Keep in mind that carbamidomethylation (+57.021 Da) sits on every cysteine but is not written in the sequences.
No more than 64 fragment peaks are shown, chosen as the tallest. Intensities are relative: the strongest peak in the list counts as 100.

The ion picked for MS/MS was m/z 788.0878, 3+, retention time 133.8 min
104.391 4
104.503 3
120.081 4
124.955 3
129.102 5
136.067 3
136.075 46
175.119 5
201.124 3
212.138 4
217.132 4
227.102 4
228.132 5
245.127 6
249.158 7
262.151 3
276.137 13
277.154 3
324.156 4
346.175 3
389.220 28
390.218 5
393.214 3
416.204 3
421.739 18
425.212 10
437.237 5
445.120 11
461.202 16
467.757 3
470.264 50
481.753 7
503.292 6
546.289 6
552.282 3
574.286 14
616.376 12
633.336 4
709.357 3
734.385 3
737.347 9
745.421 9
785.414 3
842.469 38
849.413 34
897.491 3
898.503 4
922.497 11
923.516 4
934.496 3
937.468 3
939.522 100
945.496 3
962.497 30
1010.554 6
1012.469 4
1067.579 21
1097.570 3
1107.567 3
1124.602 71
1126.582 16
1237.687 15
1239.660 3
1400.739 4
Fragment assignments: y(8) at 939.522 | y(11) at 1124.602 | y(8)^2+ at 470.264 | immonium Y at 136.075 | y(7) at 842.469 | b(7) at 849.413 | b(8) at 962.497 | b(3) at 389.220 | y(10) at 1067.579 | y(7)^2+ at 421.739 | int(PFTD) at 461.202 | y(12) at 1237.687 | int(PFTDI) at 574.286 | b(2) at 276.137 | y(5) at 616.376 | y(8)-NH3 at 922.497 | b(7)^2+ at 425.212 | int(PFTDIY) at 737.347 | y(6) at 745.421 | int(IY-CO) at 249.158 | b(8)^2+ at 481.753 | int(PF) at 245.127 | y(9) at 1010.554 | y(4) at 503.292 | y(1) at 175.119 | int(IGG) at 228.132 | int(PPEI) at 437.237 | int(PF-CO) at 217.132 | int(PE) at 227.102 | b(2)-CH4SO at 212.138 | y(13) at 1400.739 | b(5) at 633.336 | immonium F at 120.081 | int(PPE) at 324.156 | b(8)-CH4SO at 898.503 | b(7)-H2O^2+ at 416.204 | int(IY) at 277.154 | b(6) at 734.385 | int(PFT) at 346.175 | y(2) at 262.151 | b(7)-CH4SO at 785.414
Rank 1: M[+15.9949]KIPFTDIYIGGAPPEILQSR
Confidence in the match: 0.99
Modified residues: oxidation on M1
Chemical formula: C108H172N26O31S
Calculated mass: 2361.2403 Da
Mass error: +0.6 ppm
Explained intensity: 87%
Bond coverage: 17 of 20
Source protein: Laminin subunit alpha-4 (LAMA4, Q16363)
Residues: 1166-1186
Taxon: Homo sapiens
Neutral mass: 2361.242 Da

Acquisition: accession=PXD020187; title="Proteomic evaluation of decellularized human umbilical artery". In terms of species, the sample is from Homo sapiens. Sample conditions: material: umbilical artery; treatment: native (not decellularized). Protease used: trypsin. Mass spectrometer LTQ, fragmentation HCD.